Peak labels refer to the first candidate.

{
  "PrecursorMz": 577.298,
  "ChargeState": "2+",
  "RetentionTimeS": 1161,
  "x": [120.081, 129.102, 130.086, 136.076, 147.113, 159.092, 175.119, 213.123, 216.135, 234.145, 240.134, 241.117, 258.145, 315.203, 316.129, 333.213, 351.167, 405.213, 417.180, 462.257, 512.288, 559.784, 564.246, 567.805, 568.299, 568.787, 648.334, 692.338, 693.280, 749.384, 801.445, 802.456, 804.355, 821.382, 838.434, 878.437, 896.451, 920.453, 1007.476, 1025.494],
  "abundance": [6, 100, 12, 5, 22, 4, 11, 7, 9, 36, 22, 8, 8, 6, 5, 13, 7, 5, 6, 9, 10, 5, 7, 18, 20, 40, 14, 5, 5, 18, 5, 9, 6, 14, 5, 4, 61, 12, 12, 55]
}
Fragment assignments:
  129.102 y(1)-H2O
  896.451 y(7)
  1025.494 y(8)
  568.787 parent-NH3 2+
  234.145 y(2)
  147.113 y(1)
  240.134 b(2)-H2O
  749.384 y(6)
  821.382 b(6)
  648.334 y(5)
  333.213 y(3)
  1007.476 b(8)
  130.086 y(1)-NH3
  920.453 b(7)
  216.135 y(2)-H2O
  462.257 y(4)
  258.145 b(2)
  241.117 b(2)-NH3
  564.246 internal-EFTW
  315.203 y(3)-H2O
  804.355 b(6)-NH3
  120.081 immonium F
  417.180 internal-TWE
  692.338 b(5)
  316.129 internal-WE
  405.213 b(3)
  159.092 immonium W
  878.437 y(7)-H2O
Matches:
- KEFTWEVSK | very strong
Modified residues: none; Calculated mass: 1152.5815 Da; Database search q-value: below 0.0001; From protein: S-adenosylmethionine synthase (mat1a, A0A8D3DH34); Neutral mass: 1152.581 Da; Residues whose order the peaks leave open: none

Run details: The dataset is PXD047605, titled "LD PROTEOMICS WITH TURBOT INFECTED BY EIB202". The biological material was derived from Scophthalmus maximus. Sample details: material: liver lipid droplets; time: 48 hours post-injection; treatment: PBS injection (control). Enzyme: trypsin. For these measurements the instrument was Q Exactive HF and fragmentation was done by HCD.